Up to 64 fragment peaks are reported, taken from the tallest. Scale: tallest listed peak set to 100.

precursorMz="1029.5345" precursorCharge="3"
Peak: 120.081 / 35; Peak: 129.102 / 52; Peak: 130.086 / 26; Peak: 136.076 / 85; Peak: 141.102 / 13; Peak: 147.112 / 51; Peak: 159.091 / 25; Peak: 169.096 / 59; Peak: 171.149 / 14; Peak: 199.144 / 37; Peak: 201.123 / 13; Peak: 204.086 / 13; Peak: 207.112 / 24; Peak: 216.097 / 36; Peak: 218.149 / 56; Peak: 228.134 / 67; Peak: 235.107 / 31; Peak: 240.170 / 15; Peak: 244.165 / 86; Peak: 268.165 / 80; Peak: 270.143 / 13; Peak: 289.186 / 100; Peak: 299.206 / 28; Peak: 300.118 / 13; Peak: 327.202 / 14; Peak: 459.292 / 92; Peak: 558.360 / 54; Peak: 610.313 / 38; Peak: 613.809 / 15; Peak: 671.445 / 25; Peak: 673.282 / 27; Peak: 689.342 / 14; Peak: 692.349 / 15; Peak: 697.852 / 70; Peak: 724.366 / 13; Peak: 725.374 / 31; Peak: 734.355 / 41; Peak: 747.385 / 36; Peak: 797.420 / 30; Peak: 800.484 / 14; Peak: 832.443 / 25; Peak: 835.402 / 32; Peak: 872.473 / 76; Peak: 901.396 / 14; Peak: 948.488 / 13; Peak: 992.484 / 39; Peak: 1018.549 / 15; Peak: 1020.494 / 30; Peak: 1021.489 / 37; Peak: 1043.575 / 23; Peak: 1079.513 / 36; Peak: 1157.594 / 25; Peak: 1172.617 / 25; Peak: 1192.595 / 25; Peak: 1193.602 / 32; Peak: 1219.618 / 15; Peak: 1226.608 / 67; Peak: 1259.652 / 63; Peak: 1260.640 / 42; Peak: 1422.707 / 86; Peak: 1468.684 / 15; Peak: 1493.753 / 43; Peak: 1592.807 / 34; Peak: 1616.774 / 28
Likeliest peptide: AGVVANDAGDRVTPAVVAYSENEEIVGLAAK via the M+1 peak - high
Mods: none | Chemical formula: C133H217N37O47 | Matched intensity: 60% | Bonds covered: 16 of 30 | Protein: Heat shock 70 kDa protein 14 (HSPA14, Q0VDF9) | Residues: 23-53 | Precursor neutral mass: 3085.582 Da (M+1 peak) | Order not fixed by the main ion series: A1-V3, A5-T13, P14-A15, V17-A18, N22-E23, G27-L28
Matched peaks: 129.10 -> y_1-H2O | 130.09 -> y_1-NH3 | 136.08 -> imm. Y | 141.10 -> int PA-CO | 147.11 -> y_1 | 169.10 -> int PA | 171.15 -> int VV-CO | 199.14 -> int VV | 201.12 -> y_2-NH3 | 207.11 -> int AY-CO | 218.15 -> y_2 | 228.13 -> b_3 | 235.11 -> int AY | 268.17 -> int PAV | 270.14 -> int TPA | 289.19 -> y_3 | 299.21 -> a_4 | 327.20 -> b_4 | 459.29 -> y_5 | 558.36 -> y_6 | 613.81 -> b_13(2+) | 671.45 -> y_7 | 689.34 -> b_15-NH3(2+) | 697.85 -> b_15(2+) | 747.39 -> b_16(2+) | 800.48 -> y_8 | 832.44 -> b_18(2+) | 948.49 -> b_20-H2O(2+) | 1043.58 -> y_10 | 1157.59 -> y_22-NH3(2+) | 1172.62 -> y_11 | 1226.61 -> b_13 | 1259.65 -> y_12 | 1422.71 -> y_13

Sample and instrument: The biological material was derived from Homo sapiens. Conditions of this sample: method: strong cation exchange fractionation; extract: strong cation exchange peptide fraction; fraction: SCX fraction 4. The sample was digested using trypsin. The experiment used HCD for fragmentation.